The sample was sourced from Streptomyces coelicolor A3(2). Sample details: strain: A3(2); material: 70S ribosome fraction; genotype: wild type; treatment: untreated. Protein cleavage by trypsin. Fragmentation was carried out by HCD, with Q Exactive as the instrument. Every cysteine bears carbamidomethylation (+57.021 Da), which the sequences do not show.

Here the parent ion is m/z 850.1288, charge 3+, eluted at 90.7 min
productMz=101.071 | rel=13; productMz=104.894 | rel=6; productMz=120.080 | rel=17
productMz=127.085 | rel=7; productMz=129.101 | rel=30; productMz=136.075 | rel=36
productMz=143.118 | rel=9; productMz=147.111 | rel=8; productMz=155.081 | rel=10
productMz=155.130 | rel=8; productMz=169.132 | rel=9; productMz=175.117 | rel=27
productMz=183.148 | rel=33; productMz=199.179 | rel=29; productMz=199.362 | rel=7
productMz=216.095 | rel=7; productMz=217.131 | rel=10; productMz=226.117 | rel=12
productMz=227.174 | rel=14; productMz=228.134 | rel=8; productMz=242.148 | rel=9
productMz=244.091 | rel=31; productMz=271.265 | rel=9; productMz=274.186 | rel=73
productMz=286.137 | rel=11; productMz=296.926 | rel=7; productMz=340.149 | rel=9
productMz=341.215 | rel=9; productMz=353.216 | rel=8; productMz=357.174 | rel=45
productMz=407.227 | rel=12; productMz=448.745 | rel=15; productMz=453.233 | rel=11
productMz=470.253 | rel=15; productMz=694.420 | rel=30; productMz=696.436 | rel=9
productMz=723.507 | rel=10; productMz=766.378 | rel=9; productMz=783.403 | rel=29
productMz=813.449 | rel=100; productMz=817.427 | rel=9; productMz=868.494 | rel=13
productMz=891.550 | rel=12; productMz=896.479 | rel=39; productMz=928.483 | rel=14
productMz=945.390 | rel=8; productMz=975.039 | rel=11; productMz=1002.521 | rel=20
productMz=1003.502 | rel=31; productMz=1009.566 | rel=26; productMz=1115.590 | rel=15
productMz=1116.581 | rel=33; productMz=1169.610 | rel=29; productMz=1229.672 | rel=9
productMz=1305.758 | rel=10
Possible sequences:
1. NIRDGVQLLQELGALDPAQKDVR: 90%
Chemical formula: C109H186N34O36
Mass error: -4.8 ppm
Bond coverage: 9 of 22
Source protein: RNA helicase (hrpA, Q9RKJ4)
Position in protein: 463-485
Measured neutral mass: 2547.365 Da
Annotated peaks:
ion	m/z
y1	175.117
y2	274.186
y7	813.449
y7(2+)	407.227
y8	928.483
y11	1169.610
b2	228.134
b7	783.403
b8	896.479
b8(2+)	448.745
b9	1009.566
b7-17	766.378
a8	868.494
internal-LGA	242.148
internal-VQL	341.215
internal-GALD	357.174
imm(Q)	101.071